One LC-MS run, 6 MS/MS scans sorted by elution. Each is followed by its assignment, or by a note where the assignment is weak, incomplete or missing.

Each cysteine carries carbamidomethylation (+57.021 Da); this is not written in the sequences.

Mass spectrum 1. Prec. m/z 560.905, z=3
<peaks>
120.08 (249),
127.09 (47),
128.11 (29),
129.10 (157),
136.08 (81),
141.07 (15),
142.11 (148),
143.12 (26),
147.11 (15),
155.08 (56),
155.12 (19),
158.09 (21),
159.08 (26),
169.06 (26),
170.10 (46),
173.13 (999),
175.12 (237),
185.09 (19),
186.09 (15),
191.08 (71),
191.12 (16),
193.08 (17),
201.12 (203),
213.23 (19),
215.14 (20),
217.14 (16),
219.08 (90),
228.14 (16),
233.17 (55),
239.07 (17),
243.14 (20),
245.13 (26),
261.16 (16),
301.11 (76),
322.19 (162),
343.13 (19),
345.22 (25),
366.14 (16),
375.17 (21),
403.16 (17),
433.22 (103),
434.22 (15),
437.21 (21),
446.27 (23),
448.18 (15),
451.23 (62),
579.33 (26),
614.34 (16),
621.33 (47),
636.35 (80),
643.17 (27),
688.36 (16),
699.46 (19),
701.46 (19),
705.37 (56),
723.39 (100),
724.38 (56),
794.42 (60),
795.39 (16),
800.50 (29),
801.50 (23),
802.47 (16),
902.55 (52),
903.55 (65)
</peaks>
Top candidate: unidentified
Measured neutral mass: 1679.693 Da

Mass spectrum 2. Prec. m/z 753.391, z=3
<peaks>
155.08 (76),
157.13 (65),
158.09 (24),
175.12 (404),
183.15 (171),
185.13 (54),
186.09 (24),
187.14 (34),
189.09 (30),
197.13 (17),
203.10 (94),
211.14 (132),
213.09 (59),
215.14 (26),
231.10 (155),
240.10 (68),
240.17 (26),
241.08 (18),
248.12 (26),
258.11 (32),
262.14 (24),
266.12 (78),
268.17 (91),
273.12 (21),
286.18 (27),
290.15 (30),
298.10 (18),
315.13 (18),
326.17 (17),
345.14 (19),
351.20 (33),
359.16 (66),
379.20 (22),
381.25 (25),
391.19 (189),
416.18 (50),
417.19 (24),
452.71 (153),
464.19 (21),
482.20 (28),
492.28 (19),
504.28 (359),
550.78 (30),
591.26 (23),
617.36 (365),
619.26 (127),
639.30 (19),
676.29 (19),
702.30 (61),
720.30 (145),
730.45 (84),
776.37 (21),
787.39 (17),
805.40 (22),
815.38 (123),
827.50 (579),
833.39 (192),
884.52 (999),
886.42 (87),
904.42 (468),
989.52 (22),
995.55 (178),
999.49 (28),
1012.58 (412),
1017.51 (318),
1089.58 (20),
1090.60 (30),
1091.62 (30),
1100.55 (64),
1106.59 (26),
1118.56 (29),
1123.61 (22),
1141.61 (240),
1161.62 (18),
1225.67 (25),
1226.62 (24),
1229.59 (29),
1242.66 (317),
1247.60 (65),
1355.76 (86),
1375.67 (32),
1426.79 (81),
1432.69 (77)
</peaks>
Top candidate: no reliable match
Measured neutral mass: 2257.151 Da

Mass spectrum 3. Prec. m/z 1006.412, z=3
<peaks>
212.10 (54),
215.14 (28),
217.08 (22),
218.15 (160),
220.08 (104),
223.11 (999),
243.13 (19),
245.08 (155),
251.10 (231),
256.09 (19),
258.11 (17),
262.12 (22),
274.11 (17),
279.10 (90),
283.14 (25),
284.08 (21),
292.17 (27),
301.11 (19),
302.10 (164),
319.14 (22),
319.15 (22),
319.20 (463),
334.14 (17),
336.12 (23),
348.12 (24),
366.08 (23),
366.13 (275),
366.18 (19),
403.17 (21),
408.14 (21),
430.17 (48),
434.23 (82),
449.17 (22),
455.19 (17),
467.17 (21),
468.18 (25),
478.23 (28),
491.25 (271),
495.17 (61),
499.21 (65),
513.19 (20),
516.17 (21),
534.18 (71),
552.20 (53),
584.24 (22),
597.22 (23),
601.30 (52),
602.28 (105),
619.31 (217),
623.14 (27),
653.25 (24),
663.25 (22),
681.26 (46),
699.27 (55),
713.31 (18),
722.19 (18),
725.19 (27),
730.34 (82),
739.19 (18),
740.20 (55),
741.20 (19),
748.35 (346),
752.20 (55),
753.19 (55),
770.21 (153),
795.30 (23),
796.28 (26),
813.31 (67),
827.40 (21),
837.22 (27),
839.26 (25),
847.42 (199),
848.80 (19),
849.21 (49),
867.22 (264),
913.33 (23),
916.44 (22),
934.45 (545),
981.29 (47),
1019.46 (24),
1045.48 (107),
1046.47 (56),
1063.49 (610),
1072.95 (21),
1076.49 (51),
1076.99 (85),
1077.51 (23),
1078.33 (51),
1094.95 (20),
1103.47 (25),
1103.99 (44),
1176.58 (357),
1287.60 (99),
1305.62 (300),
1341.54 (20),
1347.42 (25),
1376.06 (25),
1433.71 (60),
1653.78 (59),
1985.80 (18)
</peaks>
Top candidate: unassigned
Measured neutral mass: 3016.214 Da

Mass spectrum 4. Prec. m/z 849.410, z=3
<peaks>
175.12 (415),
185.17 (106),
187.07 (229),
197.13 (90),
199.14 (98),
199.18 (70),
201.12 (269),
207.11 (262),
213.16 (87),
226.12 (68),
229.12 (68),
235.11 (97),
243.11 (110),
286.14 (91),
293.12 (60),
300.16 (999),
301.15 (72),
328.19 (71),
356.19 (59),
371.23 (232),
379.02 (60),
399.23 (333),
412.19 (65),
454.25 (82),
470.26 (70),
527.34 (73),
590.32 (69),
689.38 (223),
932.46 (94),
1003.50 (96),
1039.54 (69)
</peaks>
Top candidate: no confident match
Measured neutral mass: 2545.208 Da

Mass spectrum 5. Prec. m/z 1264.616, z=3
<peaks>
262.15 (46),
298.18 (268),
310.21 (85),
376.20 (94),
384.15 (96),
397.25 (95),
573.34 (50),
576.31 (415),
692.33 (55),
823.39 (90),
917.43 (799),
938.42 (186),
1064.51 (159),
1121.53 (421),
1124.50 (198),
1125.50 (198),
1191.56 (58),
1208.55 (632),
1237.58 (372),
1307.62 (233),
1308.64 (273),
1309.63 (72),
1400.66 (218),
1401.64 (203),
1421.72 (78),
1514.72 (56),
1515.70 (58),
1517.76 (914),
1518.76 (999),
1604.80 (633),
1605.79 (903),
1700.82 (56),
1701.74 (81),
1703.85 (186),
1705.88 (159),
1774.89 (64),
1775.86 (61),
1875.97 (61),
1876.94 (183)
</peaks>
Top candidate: unidentified
Measured neutral mass: 3790.826 Da

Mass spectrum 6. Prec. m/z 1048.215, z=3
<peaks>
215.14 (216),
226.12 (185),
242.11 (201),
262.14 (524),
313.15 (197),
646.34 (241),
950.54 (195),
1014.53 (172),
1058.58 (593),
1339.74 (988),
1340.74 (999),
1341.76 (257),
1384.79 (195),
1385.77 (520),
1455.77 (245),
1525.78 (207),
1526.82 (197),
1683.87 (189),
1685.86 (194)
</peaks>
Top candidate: unknown
Measured neutral mass: 3141.623 Da

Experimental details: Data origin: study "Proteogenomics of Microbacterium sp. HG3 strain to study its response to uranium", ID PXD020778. This one is from Microbacterium sp. Conditions of this sample: strain: HG3. Proteolytic enzyme: trypsin. Instrument = Q Exactive HF.